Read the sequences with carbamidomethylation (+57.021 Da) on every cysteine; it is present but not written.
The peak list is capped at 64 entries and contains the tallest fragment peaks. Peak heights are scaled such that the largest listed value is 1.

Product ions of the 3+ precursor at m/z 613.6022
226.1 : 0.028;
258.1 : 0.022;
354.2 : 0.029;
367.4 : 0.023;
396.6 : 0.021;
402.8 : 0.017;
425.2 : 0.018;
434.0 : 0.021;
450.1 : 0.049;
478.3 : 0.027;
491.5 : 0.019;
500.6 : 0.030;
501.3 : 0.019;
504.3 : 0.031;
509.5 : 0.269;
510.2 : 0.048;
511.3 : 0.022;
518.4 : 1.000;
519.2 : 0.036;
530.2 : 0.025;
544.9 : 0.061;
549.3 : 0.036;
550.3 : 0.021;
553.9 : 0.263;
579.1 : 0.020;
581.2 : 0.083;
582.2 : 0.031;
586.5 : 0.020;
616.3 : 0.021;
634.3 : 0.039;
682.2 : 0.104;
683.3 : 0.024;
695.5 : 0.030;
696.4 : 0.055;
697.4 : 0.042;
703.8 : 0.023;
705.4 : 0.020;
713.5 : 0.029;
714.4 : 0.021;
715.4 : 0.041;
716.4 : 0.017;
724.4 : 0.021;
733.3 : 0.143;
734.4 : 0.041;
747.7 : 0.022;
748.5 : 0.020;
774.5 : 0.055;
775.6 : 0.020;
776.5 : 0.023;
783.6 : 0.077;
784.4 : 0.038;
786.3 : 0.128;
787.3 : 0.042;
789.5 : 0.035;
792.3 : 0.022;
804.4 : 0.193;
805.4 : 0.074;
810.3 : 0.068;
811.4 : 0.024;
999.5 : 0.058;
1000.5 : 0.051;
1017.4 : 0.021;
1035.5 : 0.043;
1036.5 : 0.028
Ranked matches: {"CICTVVAPQQTMCS(+27.99)R": 0.90}
Modified residues: formylation on S14
Chemical formula: C72H123N23O25S4
Calculated mass: 1837.7943 Da
Matched intensity: 69%
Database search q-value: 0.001
Fragment ions:
226.1 : 0.028 <unassigned>;
258.1 : 0.022 <unassigned>;
354.2 : 0.029 <unassigned>;
367.4 : 0.023 <unassigned>;
396.6 : 0.021 <unassigned>;
402.8 : 0.017 <unassigned>;
425.2 : 0.018 <unassigned>;
434.0 : 0.021 <unassigned>;
450.1 : 0.049 <y3>;
478.3 : 0.027 <unassigned>;
491.5 : 0.019 <unassigned>;
500.6 : 0.030 <unassigned>;
501.3 : 0.019 <unassigned>;
504.3 : 0.031 <unassigned>;
509.5 : 0.269 <y8-H2O²⁺>;
510.2 : 0.048 <unassigned>;
511.3 : 0.022 <unassigned>;
518.4 : 1.000 <y8²⁺>;
519.2 : 0.036 <unassigned>;
530.2 : 0.025 <unassigned>;
544.9 : 0.061 <unassigned>;
549.3 : 0.036 <unassigned>;
550.3 : 0.021 <unassigned>;
553.9 : 0.263 <y9²⁺>;
579.1 : 0.020 <unassigned>;
581.2 : 0.083 <y4>;
582.2 : 0.031 <y4+i>;
586.5 : 0.020 <unassigned>;
616.3 : 0.021 <b5-H2O>;
634.3 : 0.039 <b5>;
682.2 : 0.104 <y5>;
683.3 : 0.024 <y5+i>;
695.5 : 0.030 <unassigned>;
696.4 : 0.055 <unassigned>;
697.4 : 0.042 <unassigned>;
703.8 : 0.023 <unassigned>;
705.4 : 0.020 <unassigned>;
713.5 : 0.029 <unassigned>;
714.4 : 0.021 <unassigned>;
715.4 : 0.041 <b6-H2O>;
716.4 : 0.017 <b6-H2O+i>;
724.4 : 0.021 <unassigned>;
733.3 : 0.143 <b6>;
734.4 : 0.041 <b6+i>;
747.7 : 0.022 <unassigned>;
748.5 : 0.020 <unassigned>;
774.5 : 0.055 <unassigned>;
775.6 : 0.020 <unassigned>;
776.5 : 0.023 <unassigned>;
783.6 : 0.077 <unassigned>;
784.4 : 0.038 <unassigned>;
786.3 : 0.128 <b7-H2O>;
787.3 : 0.042 <b7-H2O+i>;
789.5 : 0.035 <unassigned>;
792.3 : 0.022 <y6-H2O>;
804.4 : 0.193 <b7>;
805.4 : 0.074 <b7+i>;
810.3 : 0.068 <y6>;
811.4 : 0.024 <y6+i>;
999.5 : 0.058 <unassigned>;
1000.5 : 0.051 <unassigned>;
1017.4 : 0.021 <unassigned>;
1035.5 : 0.043 <y8>;
1036.5 : 0.028 <y8+i>

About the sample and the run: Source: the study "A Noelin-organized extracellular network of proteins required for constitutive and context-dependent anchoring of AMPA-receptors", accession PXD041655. Species listed for the study: Mus musculus and Rattus norvegicus. Experimental condition: method: Orbitrap Elite, nanoLC-MS/MS, CID top-10, positive; genotype: wild type; treatment: affinity purification with anti-His-tag antibody. Enzyme: trypsin. The spectra were recorded with CID fragmentation. Fragments were measured at unit resolution, so match them within 0.5 m/z.